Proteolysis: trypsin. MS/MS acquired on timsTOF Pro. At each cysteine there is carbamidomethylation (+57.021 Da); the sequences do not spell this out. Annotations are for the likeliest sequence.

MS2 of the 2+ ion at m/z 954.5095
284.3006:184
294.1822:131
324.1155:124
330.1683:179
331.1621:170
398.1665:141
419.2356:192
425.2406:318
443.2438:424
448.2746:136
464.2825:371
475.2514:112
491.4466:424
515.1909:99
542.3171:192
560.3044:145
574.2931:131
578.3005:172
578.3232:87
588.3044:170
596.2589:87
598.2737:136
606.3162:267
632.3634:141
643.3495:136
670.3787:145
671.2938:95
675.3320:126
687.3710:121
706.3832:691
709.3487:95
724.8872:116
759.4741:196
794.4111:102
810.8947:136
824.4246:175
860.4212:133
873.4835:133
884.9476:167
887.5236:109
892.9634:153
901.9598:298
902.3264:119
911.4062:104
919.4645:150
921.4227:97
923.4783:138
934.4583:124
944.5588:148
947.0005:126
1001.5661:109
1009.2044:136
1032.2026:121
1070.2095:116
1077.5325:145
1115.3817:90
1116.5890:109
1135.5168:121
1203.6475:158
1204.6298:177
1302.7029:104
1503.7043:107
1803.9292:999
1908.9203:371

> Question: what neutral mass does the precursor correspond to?
1907.004 Da, from (m/z − 1.00728) × 2.

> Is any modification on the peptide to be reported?
No, there is none to report.

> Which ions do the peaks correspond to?
294.1822 is y2, 464.2825 is y4, 759.4741 is y7, 887.5236 is y8, 944.5588 is y9, 1001.5661 is y10, 1116.5890 is y11, 1203.6475 is y12, 1302.7029 is y13, 330.1683 is b3, 443.2438 is b4, 606.3162 is b5, 643.3495 is y13-17^2, 724.8872 is y14-17^2, 425.2406 is b4-18, 588.3044 is b5-18, 687.3710 is b6-18

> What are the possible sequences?
- DLTLYVSDGGQPVVGLFK	very high

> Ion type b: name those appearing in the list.
b3, b4 and b5.

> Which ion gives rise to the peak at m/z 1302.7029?
The peak at m/z 1302.7029 belongs to y13, i.e. the last 13 residues (VSDGGQPVVGLFK), charge 1+.

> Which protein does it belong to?
Low-density lipoprotein receptor related-protein 13 (LOC109099838, A0A8C2DH72, Cyprinus carpio), residues 924 to 941 (shared; other genes: 4).

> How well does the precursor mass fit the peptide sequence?
Computed m/z 954.5093, giving +0.2 ppm error.